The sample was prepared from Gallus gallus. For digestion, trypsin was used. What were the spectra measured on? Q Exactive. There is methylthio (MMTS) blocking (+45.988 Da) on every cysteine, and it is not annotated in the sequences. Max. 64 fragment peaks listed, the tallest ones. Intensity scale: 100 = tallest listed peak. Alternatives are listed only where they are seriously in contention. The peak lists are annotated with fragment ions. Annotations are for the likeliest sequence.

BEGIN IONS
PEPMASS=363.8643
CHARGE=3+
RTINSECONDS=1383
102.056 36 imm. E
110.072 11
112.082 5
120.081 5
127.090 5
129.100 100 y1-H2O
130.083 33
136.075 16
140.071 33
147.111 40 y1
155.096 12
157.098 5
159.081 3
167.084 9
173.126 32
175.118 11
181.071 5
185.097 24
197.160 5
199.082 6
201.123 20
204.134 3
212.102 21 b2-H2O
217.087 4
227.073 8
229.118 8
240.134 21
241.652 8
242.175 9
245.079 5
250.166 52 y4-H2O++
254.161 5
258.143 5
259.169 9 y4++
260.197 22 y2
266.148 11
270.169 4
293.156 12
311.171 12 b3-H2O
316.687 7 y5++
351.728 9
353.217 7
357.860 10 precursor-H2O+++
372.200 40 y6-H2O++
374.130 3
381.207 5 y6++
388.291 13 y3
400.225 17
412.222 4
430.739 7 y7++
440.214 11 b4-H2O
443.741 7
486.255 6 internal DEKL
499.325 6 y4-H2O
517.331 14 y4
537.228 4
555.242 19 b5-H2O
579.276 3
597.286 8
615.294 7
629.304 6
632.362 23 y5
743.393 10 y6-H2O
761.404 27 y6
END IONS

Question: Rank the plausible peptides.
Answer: QTVEDEKLK (very strong)